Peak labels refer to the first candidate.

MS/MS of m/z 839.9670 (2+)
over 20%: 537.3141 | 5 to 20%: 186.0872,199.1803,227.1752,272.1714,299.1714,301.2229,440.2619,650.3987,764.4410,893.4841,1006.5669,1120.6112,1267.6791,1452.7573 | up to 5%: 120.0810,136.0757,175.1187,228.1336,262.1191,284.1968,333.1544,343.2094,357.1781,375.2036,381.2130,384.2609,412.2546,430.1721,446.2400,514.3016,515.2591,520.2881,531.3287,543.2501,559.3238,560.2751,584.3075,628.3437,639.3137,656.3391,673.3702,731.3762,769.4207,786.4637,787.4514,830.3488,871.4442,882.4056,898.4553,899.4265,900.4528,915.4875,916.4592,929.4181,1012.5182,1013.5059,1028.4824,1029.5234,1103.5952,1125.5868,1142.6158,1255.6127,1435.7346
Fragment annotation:
- 175.1187: y1
- 272.1714: y2
- 343.2094: y3
- 440.2619: y4
- 537.3141: y5
- 650.3987: y6
- 764.4410: y7
- 893.4841: y8
- 1006.5669: y9
- 1120.6112: y10
- 1267.6791: y11
- 1452.7573: y13
- 227.1752: b2
- 284.1968: b3
- 412.2546: b4
- 559.3238: b5
- 673.3702: b6
- 915.4875: b8
- 1142.6158: b10
- 520.2881: y5-NH3
- 1435.7346: y13-NH3
- 656.3391: b6-NH3
- 769.4207: b7-NH3
- 1012.5182: b9-NH3
- 1125.5868: b10-NH3
- 199.1803: a2
- 384.2609: a4
- 531.3287: a5
- 186.0872: internal-GQ
- 228.1336: internal-NL
- 262.1191: internal-FN
- 299.1714: internal-LGQ
- 333.1544: internal-GQF
- 357.1781: internal-NLE
- 375.2036: internal-FNL
- 446.2400: internal-LGQF
- 120.0810: imm. F
Proposed peptide: LLGQFNLENIPPAPR
ID confidence: 0.99
Formula: C77H123N21O21 | Theoretical neutral mass: 1677.9202 Da | Error: -0.5 ppm | Backbone bonds with an ion: 13 of 14 | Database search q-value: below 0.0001 | Protein match: Chaperone protein DnaK (dnaK, A1B4E9) | Position in protein: 449-463 | Species: Paracoccus denitrificans | Stretches of unproven order: none

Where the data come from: The sample originates from Paracoccus denitrificans SD1. Sample conditions: material: cells. Protease used: trypsin. Spectra were acquired by HCD fragmentation; the instrument was Orbitrap Exploris 480.